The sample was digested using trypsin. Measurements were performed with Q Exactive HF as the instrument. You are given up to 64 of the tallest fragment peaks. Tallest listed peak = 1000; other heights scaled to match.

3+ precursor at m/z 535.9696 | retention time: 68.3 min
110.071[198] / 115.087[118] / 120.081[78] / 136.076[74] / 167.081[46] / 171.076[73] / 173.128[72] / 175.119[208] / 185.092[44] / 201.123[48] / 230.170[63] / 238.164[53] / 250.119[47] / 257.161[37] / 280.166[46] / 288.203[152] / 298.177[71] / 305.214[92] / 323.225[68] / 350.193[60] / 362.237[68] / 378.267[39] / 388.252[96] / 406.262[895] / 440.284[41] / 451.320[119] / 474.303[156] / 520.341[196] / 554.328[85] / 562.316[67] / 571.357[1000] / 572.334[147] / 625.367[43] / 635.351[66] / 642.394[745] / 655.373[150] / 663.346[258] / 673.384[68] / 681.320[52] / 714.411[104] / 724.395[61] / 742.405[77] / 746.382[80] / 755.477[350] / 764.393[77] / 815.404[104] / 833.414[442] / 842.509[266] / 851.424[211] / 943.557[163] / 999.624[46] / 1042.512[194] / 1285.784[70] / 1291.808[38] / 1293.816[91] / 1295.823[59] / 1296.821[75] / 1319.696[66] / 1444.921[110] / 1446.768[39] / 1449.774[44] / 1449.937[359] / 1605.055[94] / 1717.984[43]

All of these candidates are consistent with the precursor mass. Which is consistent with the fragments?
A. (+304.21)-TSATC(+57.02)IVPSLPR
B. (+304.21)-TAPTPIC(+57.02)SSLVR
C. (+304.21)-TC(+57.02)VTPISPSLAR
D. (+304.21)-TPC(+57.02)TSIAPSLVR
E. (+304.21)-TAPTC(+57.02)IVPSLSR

Candidate D: (+304.21)-TPC(+57.02)TSIAPSLVR. Matched ions (b and y): 2 for A, 3 for B, 2 for C, 11 for D and 3 for E.

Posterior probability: 0.99
Assignments: y5 571.357, b1 406.262, y6 642.394, b5-H2O 833.414, y7 755.477, y8 842.509, b3 663.346, b5 851.424, y1 175.119, y9 943.557, y4 474.303, tag ion 305.214, y5-NH3 554.328, b4-H2O 746.382, b4 764.393, internal SI-CO 173.128, internal PSL 298.177, a3 635.351, internal SI 201.123, internal PSL-H2O 280.166, internal PS-H2O 167.081, internal PS 185.092, y6-NH3 625.367, a1 378.267, y2-NH3 257.161